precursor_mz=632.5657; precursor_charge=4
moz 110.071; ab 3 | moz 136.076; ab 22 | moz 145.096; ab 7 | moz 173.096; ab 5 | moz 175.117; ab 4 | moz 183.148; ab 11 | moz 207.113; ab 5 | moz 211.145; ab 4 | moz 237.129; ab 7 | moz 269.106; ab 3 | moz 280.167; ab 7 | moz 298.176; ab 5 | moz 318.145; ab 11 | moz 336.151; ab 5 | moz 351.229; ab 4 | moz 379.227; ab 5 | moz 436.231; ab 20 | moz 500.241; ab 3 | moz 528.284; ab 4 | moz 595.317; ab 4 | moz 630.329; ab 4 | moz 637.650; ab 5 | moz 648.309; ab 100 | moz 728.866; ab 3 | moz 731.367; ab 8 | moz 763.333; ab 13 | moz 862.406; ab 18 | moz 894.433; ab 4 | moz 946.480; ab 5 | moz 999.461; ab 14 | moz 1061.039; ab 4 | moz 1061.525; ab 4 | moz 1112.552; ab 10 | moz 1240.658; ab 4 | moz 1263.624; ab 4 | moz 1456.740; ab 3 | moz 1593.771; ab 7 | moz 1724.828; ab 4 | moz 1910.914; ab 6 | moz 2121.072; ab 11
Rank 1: ATYAPLSVMHSEKLHVDPDNFR
ID confidence: 0.99
Modified residues: none; Chemical formula: C112H171N31O34S; Explained intensity: 86%; Bonds covered: 14 of 21; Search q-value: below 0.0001; Observed mass: 2526.234 Da
Peak labels: imm. H at 110.071, imm. Y at 136.076, a(2) at 145.096, y(1) at 175.117, int. PL-CO at 183.148, int. PL at 211.145, int. MH at 269.106, int. PLS-H2O at 280.167, int. PLS at 298.176, b(3)-H2O at 318.145, b(3) at 336.151, y(3) at 436.231, y(8)²⁺ at 500.241, int. PLSVM at 528.284, y(16)³⁺ at 637.650, y(5) at 648.309, y(12)²⁺ at 728.866, y(19)³⁺ at 731.367, y(6) at 763.333, y(7) at 862.406, y(8) at 999.461, y(18)²⁺ at 1061.039, y(9) at 1112.552, y(10) at 1240.658, y(12) at 1456.740, y(13) at 1593.771, y(14) at 1724.828, y(16) at 1910.914, y(18) at 2121.072

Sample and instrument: Organism(s): Cyprinus carpio. Mucus solubilized in urea/thiourea/CHAPS lysis buffer, sonicated; 1D SDS-PAGE, silver staining, in-gel trypsin digestion; nano-LC on a 25 cm PepMap C18 column, TripleTOF 5600+ with IDA library runs and SWATH quantification. Conditions of this sample: material: skin mucus; treatment: non-exposed control; group: non-exposed control. Protease for the digest: trypsin. Acquisition was done on TripleTOF 5600.